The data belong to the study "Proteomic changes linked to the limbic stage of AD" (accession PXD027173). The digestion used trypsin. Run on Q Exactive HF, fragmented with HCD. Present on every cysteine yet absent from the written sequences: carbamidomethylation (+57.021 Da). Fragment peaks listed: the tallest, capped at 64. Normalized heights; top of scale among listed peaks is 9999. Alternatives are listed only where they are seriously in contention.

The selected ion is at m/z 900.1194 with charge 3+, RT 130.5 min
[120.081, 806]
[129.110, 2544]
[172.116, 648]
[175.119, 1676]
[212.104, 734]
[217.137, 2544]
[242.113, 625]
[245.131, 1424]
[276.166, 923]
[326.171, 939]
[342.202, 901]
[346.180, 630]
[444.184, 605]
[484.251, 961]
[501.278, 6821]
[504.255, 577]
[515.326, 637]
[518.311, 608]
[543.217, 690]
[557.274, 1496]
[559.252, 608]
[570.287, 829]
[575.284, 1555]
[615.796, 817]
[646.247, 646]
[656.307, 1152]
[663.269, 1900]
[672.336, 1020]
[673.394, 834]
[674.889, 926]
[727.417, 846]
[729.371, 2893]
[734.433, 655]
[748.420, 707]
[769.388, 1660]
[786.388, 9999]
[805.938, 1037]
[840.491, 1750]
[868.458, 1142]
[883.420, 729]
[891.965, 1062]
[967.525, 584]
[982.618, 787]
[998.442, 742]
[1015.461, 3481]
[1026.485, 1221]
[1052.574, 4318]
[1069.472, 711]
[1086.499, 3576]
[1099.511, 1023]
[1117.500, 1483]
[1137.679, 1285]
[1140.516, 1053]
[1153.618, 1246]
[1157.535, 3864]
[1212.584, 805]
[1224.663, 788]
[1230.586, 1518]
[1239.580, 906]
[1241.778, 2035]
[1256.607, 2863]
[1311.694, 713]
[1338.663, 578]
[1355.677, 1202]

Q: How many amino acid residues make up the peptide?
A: 26 residues.

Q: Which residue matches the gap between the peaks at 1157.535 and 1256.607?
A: Here the gap is 99.072, a match for valine (V) with its residue mass of 99.068.

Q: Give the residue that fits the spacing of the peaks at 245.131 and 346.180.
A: A residue mass of 101.048, that of threonine (T), matches the observed gap of 101.049.

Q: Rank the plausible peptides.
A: MITGTAPLDGCILVVAANDGPMPQTR (99%)

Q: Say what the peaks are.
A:
- 175.12: y1
- 217.14: a2
- 245.13: b2
- 276.17: y2
- 326.17: int PLD
- 346.18: b3
- 484.25: y4-NH3
- 501.28: y4
- 504.26: b5
- 557.27: b6-H2O
- 575.28: b6
- 656.31: int PLDGCI
- 672.34: b7
- 729.37: y6
- 786.39: y7
- 998.44: y9-NH3
- 1015.46: y9
- 1069.47: y10-NH3
- 1086.50: y10
- 1117.50: b11
- 1140.52: y11-NH3
- 1157.54: y11
- 1212.58: b12-H2O
- 1230.59: b12
- 1239.58: y12-NH3
- 1256.61: y12
- 1355.68: y13

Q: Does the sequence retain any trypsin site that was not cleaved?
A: Zero missed sites.